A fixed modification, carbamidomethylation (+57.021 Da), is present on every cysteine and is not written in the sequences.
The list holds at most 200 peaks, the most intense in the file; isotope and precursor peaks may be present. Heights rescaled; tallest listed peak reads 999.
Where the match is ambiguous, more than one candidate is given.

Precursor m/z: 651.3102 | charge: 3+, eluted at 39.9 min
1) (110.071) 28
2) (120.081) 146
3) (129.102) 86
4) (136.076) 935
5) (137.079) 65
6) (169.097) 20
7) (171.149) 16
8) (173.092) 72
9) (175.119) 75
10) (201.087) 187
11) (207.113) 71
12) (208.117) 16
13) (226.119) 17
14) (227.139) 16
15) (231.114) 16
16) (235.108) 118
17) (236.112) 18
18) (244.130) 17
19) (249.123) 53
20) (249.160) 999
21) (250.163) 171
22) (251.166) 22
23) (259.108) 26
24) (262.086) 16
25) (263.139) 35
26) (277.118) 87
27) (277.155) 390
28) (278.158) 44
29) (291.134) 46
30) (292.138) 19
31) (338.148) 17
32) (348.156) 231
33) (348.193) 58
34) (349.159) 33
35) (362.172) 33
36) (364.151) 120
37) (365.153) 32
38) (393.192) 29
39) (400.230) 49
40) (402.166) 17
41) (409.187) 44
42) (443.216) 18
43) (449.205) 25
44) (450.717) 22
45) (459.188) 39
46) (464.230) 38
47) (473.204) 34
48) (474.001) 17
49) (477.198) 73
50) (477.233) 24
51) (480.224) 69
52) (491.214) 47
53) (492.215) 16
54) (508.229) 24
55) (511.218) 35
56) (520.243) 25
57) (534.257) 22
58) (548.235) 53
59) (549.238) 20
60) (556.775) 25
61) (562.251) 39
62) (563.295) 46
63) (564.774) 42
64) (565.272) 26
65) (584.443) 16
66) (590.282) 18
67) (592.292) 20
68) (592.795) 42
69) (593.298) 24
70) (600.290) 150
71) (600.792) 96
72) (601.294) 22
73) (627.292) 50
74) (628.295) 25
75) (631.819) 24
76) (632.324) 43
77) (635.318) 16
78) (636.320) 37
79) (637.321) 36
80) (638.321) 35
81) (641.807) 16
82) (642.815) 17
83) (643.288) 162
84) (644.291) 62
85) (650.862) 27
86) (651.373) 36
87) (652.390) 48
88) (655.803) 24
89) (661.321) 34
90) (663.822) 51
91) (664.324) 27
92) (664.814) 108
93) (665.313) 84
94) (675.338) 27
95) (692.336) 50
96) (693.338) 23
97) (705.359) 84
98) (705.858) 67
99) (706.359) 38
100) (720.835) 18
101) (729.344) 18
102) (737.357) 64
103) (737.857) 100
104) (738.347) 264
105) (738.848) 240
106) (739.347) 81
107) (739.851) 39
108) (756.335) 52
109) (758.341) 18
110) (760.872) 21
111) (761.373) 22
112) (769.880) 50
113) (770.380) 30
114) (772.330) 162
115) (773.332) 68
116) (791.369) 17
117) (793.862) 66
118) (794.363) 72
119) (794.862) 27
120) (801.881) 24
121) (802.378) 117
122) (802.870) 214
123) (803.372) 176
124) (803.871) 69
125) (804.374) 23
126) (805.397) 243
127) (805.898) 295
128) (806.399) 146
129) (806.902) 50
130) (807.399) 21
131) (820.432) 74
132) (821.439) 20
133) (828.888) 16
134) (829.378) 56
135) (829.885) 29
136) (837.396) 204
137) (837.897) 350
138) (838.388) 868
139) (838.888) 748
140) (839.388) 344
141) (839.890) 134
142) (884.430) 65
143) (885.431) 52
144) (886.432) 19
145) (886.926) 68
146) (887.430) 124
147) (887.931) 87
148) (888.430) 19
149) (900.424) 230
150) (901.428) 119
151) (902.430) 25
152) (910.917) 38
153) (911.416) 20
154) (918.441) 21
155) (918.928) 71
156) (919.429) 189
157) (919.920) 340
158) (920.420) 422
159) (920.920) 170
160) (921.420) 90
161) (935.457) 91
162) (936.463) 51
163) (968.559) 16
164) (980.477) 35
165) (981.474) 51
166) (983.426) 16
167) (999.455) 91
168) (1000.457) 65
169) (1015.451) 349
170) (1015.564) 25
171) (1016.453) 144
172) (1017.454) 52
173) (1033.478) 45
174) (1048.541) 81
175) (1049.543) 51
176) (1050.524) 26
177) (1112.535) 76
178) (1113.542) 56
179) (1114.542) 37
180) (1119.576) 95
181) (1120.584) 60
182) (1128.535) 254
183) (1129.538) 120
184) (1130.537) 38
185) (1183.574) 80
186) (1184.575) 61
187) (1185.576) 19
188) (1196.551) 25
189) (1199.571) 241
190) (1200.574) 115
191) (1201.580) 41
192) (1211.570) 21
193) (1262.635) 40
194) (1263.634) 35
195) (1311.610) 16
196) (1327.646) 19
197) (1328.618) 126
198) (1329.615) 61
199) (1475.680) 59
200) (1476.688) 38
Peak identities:
- 249.160: a2
- 136.076: imm. Y
- 838.388: y14 2+
- 838.888: y14 2+ isotope
- 920.420: y15 2+ isotope
- 277.155: b2
- 1015.451: y8
- 839.388: y14 2+ 2nd isotope
- 919.920: y15 2+
- 738.347: y12 2+
- 1128.535: y9
- 1199.571: y10
- 738.848: y12 2+ isotope
- 348.156: int. AEF
- 900.424: y7
- 802.870: y13 2+
- 201.087: int. AE
- 803.372: y13 2+ isotope
- 250.163: a2 isotope
- 920.920: y15 2+ 2nd isotope
- 772.330: y6
- 643.288: y5
- 600.290: y10 2+
- 120.081: imm. F
- 1016.453: y8 isotope
- 839.890: y14 2+ 3rd isotope
- 1328.618: y11
- 364.151: int. YAE
- 1129.538: y9 isotope
- 901.428: y7 isotope
- 235.108: int. YA
- 1200.574: y10 isotope
- 664.814: y11 2+
- 600.792: y10 2+ isotope
- 921.420: y15 2+ 3rd isotope
- 277.118: int. EF
- 665.313: y11 2+ isotope
- 739.347: y12 2+ 2nd isotope
- 175.119: y1
- 477.198: int. AEFE
- 794.363: y13-H2O 2+ isotope
- 173.092: int. AE-CO
- 207.113: int. YA-CO
- 803.871: y13 2+ 2nd isotope
- 480.224: y4
- 773.332: y6 isotope
- 793.862: y13-H2O 2+
- 137.079: imm. Y isotope
- 644.291: y5 isotope
- 1329.615: y11 isotope
- 1475.680: y12
- 348.193: b3
- 829.378: y14-H2O 2+
- 249.123: int. EF-CO
- 1017.454: y8 2nd isotope
- 278.158: b2 isotope
- 409.187: y3
- 564.774: y9 2+
- 1201.580: y10 2nd isotope
- 739.851: y12 2+ 3rd isotope
- 910.917: y15-H2O 2+
- 1130.537: y9 2nd isotope
- 1476.688: y12 isotope
- 511.218: int. YAEF
- 349.159: int. AEF isotope
- 365.153: int. YAE isotope
- 829.885: y14-H2O 2+ isotope
- 794.862: y13-H2O 2+ 2nd isotope
- 259.108: int. EF-H2O
- 565.272: y9 2+ isotope
- 902.430: y7 2nd isotope
- 477.233: b4
- 508.229: y8 2+
- 655.803: y11-H2O 2+
- 804.374: y13 2+ 3rd isotope
- 601.294: y10 2+ 2nd isotope
- 251.166: a2 2nd isotope
- 450.717: y7 2+
- 911.416: y15-H2O 2+ isotope
- 729.344: y12-H2O 2+
- 236.112: int. YA isotope
- 244.130: int. DK
- 338.148: y2
- 208.117: int. YA-CO isotope
Peptide: IYAEFEALDKEYAAM(+31.99)R
Probability: 90%
Modified residues: dioxidation on M15
Error: +2.8 ppm
Share of listed intensity explained: 67%
Backbone bonds with an ion: 15 of 15
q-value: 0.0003
Residues whose order the peaks leave open: none

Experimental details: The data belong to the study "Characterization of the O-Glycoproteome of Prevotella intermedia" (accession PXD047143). Derived from Prevotella intermedia ATCC 25611 = DSM 20706. Peptides were produced with trypsin as the protease. The peptides were measured on Orbitrap Fusion Lumos.